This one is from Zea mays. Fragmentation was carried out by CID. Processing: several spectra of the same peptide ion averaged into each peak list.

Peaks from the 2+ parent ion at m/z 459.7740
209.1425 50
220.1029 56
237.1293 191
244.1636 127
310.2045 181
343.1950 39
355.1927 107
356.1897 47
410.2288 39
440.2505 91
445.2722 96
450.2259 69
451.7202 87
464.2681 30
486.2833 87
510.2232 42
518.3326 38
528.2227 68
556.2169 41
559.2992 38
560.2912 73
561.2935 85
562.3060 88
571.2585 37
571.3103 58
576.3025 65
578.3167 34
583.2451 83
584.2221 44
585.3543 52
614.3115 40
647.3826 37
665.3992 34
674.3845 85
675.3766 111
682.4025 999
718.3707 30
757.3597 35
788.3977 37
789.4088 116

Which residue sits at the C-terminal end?
Lysine, i.e. K.

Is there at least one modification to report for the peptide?
No, there is none to report.

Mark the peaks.
| m/z | ion |
|---|---|
| 244.1636 | y2 +PK |
| 486.2833 | y4 +LE |
| 585.3543 | y5 +V |
| 682.4025 | y6 +P |
| 410.2288 | y7++ +H |
| 237.1293 | b2 +VH |
| 675.3766 | b6 |
| 355.1927 | y3-H2O |
| 356.1897 | y3-NH3 |
| 665.3992 | y6-NH3 |
| 209.1425 | a2 |
| 647.3826 | a6 |
| 310.2045 | int. PVL |

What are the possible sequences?
VHPVLEPK [almost certain, 99%]

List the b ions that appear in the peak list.
b2 and b6.

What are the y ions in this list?
y2, y4, y5, y6 and y7.